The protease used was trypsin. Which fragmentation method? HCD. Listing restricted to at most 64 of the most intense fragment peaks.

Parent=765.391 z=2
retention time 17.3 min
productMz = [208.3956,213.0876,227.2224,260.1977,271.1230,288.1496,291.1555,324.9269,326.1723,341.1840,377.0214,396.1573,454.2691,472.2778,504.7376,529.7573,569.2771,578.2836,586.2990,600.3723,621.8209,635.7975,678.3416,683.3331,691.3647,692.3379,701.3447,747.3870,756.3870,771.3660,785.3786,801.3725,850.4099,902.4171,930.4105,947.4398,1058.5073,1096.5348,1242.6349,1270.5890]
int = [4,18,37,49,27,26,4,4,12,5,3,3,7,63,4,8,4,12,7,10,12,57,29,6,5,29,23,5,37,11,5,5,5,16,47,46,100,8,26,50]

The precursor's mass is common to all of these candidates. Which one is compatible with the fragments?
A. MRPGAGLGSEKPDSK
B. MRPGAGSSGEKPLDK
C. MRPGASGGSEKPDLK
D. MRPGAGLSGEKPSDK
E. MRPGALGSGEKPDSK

Choose C, MRPGASGGSEKPDLK.

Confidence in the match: 99%
Assignments:
213.0876,internal PD
260.1977,y2
271.1230,b2-NH3
288.1496,b2
326.1723,internal PDL
341.1840,internal KPD
454.2691,y4-H2O
472.2778,y4
529.7573,b11(2+)
569.2771,b12-H2O(2+)
578.2836,b12(2+)
600.3723,y5
621.8209,y13(2+)
635.7975,b13(2+)
683.3331,b14-H2O(2+)
691.3647,y14-NH3(2+)
692.3379,b14(2+)
756.3870,parent-H2O(2+)
801.3725,b9
902.4171,a10
930.4105,b10
1058.5073,b11
1242.6349,y13
1270.5890,b13